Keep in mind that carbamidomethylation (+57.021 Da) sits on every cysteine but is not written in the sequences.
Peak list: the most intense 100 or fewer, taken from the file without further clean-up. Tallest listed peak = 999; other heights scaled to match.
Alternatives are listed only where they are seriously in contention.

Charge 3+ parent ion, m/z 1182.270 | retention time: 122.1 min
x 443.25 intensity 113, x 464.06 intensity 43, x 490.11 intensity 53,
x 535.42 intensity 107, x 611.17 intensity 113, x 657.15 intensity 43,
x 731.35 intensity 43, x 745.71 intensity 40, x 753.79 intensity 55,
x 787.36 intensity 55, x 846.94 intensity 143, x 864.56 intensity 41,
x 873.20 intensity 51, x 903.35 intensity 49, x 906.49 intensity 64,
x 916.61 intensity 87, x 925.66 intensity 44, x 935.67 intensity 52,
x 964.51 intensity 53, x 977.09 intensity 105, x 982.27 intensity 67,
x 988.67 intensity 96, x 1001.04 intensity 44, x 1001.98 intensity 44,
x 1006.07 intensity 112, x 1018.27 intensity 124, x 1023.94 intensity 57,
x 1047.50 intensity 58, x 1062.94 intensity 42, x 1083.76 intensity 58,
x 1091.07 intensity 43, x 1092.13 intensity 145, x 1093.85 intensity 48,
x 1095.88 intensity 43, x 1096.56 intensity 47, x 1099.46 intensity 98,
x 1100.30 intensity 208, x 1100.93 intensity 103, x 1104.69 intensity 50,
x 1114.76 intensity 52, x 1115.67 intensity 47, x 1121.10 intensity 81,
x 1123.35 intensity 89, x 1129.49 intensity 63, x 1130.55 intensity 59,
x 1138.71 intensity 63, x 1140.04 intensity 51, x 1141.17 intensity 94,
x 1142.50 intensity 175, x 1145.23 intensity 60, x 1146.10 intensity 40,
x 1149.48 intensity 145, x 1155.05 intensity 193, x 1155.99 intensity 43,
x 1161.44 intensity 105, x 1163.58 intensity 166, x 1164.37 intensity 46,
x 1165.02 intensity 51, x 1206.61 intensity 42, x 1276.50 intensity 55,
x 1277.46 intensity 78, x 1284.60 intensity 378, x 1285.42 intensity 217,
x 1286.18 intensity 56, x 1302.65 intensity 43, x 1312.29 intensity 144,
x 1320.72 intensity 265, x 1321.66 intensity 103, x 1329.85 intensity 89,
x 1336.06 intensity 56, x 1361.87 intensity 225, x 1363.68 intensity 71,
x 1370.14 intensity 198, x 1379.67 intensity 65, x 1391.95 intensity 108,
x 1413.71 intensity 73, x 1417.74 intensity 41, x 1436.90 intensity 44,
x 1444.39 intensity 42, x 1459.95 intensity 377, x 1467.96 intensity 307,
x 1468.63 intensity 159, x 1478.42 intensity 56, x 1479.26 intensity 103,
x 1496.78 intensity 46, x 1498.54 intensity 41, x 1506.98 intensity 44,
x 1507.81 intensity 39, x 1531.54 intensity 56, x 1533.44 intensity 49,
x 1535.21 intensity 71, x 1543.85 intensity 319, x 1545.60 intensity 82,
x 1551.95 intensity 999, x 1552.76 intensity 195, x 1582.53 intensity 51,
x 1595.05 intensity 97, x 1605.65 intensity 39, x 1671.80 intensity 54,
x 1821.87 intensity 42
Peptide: (+42.01)-AEEAPAPVVAPAEAPTPVLGEPMDLM(+15.99)TALQLVMK [fair, 65%]; alternatively (+42.01)-AEEAPAPVVAPAEAPTPVLGEPM(+15.99)DLMTALQLVMK [speculative, 20%]
Fragment matches (best match): 443.25 b4, 611.17 b6, 731.35 y6, 846.94 y15^2, 906.49 b9, 1100.93 y20^2, 1163.58 y10, 1284.60 y24^2, 1370.14 y26^2, 1467.96 y28^2, 1543.85 b16, 1551.95 y30^2

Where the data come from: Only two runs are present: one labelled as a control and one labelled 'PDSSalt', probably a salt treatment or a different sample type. Digestion enzyme: trypsin. Dissociation method: CID. Expect fragment mass errors of up to 0.5 m/z.